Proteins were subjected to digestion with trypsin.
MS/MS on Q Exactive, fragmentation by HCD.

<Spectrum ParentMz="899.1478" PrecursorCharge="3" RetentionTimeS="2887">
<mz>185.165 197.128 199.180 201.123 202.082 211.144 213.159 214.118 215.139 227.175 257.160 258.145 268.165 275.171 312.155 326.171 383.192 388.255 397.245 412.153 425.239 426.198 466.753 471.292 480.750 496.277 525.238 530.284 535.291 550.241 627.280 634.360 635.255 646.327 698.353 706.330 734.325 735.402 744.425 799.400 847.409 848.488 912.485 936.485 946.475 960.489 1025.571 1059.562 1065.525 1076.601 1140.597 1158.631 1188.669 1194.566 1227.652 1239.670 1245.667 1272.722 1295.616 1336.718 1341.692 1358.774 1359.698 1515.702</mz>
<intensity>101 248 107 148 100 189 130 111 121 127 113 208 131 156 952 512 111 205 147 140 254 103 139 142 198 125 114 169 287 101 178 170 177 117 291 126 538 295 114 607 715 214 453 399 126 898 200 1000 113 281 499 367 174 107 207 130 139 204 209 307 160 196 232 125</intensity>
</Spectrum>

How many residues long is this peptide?
Residues: 23.

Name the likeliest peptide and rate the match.
YYNHGVILVVSNPVDIITYM(+15.99)IQK
Estimated probability: 99%

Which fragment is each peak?
185.165 VI-CO internal; 197.128 PV internal; 199.180 IL-CO internal; 202.082 SN internal; 213.159 VI internal; 215.139 IT internal; 227.175 IL internal; 257.160 y2-H2O; 258.145 y2-NH3; 275.171 y2; 312.155 PVD internal; 388.255 y3; 412.153 TYM(+15.99) internal; 425.239 PVDI internal; 426.198 NPVD internal; 471.292 y4-CH4SO; 480.750 b8++; 525.238 ITYM(+15.99) internal; 530.284 b9++; 535.291 y4; 634.360 y5-CH4SO; 635.255 b5; 698.353 y5; 706.330 a6; 734.325 b6; 735.402 y6-CH4SO; 799.400 y6; 847.409 b7; 848.488 y7-CH4SO; 912.485 y7; 960.489 b8; 1025.571 y8; 1059.562 b9; 1076.601 y9-CH4SO; 1140.597 y9; 1158.631 b10; 1227.652 b11-H2O; 1239.670 y10; 1245.667 b11; 1272.722 y11-CH4SO; 1336.718 y11; 1341.692 b12-H2O; 1359.698 b12
Likely also present: GILGYTEEPLVSMDFK, 2+, precursor 899.95. Ions: 627.280 y5; 936.485 y8; 1065.525 y9; 1194.566 y10; 1295.616 y11; 1515.702 y13